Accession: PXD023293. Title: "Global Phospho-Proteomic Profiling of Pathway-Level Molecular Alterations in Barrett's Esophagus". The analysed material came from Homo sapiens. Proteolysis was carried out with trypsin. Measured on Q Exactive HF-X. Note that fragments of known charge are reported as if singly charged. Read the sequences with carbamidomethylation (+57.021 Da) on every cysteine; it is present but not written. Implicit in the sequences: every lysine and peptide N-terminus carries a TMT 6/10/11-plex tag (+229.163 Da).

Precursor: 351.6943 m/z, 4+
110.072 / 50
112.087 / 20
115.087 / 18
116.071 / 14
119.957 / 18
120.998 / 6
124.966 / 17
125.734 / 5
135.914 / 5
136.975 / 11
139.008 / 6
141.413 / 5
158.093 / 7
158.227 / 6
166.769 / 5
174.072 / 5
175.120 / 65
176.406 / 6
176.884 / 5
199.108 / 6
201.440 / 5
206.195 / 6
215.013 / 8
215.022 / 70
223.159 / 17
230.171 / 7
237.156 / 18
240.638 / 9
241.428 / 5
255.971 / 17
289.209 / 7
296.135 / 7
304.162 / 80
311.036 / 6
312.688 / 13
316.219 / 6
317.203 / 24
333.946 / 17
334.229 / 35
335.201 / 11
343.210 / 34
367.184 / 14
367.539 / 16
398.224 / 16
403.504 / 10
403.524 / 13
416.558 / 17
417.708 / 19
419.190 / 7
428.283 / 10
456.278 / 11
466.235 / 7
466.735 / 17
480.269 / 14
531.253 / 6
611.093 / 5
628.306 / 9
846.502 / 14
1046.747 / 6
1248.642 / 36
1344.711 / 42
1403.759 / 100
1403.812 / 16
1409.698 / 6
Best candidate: SRPTASRDER
Confidence: secure, 99%
Modifications: only the fixed ones | Precursor error: +0.1 ppm | Backbone bonds with an ion: 7 of 9 | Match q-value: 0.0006 | Source protein: Disco-interacting protein 2 homolog A (DIP2A, Q14689) | Location: 82-91 | Protein's organism: Homo sapiens
Annotated peaks:
110.072 / 50 "n/a"
112.087 / 20 "imm R-NH3"
115.087 / 18 "n/a"
116.071 / 14 "n/a"
119.957 / 18 "n/a"
120.998 / 6 "n/a"
124.966 / 17 "n/a"
125.734 / 5 "n/a"
135.914 / 5 "n/a"
136.975 / 11 "n/a"
139.008 / 6 "n/a"
141.413 / 5 "n/a"
158.093 / 7 "y1-NH3+"
158.227 / 6 "n/a"
166.769 / 5 "n/a"
174.072 / 5 "n/a"
175.120 / 65 "y1+"
176.406 / 6 "n/a"
176.884 / 5 "n/a"
199.108 / 6 "n/a"
201.440 / 5 "n/a"
206.195 / 6 "n/a"
215.013 / 8 "n/a"
215.022 / 70 "n/a"
223.159 / 17 "n/a"
230.171 / 7 "cleaved tag"
237.156 / 18 "b2++"
240.638 / 9 "n/a"
241.428 / 5 "n/a"
255.971 / 17 "n/a"
289.209 / 7 "a1+"
296.135 / 7 "n/a"
304.162 / 80 "y2+"
311.036 / 6 "n/a"
312.688 / 13 "n/a"
316.219 / 6 "n/a"
317.203 / 24 "b1+"
333.946 / 17 "n/a"
334.229 / 35 "n/a"
335.201 / 11 "n/a"
343.210 / 34 "n/a"
367.184 / 14 "y6++"
367.539 / 16 "b8+++"
398.224 / 16 "n/a"
403.504 / 10 "n/a"
403.524 / 13 "n/a"
416.558 / 17 "n/a"
417.708 / 19 "y7++"
419.190 / 7 "y3+"
428.283 / 10 "n/a"
456.278 / 11 "b2-NH3+"
466.235 / 7 "y8++"
466.735 / 17 "n/a"
480.269 / 14 "n/a"
531.253 / 6 "n/a"
611.093 / 5 "n/a"
628.306 / 9 "internal-PTASRD"
846.502 / 14 "n/a"
1046.747 / 6 "n/a"
1248.642 / 36 "n/a"
1344.711 / 42 "n/a"
1403.759 / 100 "prec+"
1403.812 / 16 "n/a"
1409.698 / 6 "n/a"